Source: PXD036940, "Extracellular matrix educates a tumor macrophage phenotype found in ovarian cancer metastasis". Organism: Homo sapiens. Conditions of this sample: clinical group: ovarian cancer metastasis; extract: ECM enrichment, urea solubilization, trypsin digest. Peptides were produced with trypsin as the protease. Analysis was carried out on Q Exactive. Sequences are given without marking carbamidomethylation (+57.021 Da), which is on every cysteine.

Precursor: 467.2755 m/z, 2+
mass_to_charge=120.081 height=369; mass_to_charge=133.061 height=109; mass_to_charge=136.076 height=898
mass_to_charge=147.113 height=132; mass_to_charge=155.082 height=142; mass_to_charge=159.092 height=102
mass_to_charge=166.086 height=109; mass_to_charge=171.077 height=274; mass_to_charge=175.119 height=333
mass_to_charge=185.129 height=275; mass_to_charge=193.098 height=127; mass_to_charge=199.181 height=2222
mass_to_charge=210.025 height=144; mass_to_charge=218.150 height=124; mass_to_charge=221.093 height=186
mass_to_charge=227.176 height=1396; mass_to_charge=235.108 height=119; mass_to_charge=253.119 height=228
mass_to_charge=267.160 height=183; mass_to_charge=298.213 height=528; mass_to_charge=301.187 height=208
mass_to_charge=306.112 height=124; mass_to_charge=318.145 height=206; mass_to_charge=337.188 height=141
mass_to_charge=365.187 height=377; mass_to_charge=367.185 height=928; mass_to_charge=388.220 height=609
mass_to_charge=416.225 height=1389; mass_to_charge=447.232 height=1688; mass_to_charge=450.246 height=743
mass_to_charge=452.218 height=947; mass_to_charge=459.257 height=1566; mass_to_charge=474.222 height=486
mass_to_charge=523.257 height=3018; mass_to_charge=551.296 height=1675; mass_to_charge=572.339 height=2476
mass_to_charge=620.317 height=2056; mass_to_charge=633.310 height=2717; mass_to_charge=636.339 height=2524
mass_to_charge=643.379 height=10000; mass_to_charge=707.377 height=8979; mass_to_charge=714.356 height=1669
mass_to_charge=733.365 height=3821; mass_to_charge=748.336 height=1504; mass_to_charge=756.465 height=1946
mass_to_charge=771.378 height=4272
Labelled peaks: y1 at 147.113, a2 at 199.181, y2 at 218.150, b2 at 227.176, b3 at 298.213, y3-CH4SO at 301.187, internal ASM(+15.99) at 306.112, y3 at 365.187, y4-CH4SO at 388.220, y4 at 452.218, y5-CH4SO at 459.257, y5 at 523.257, y6-CH4SO at 572.339, y6 at 636.339, y7-CH4SO at 643.379, y7 at 707.377, y8-CH4SO at 756.465
Ranking:
- LLALASM(+15.99)AK - 0.99
PTMs: oxidation on M7
Monoisotopic mass: 932.5365 Da
Protein: Calponin-1 (CNN1, P51911)
Protein positions: 124-132
Measured neutral mass: 932.536 Da
Cleavage: one end was not made by the enzyme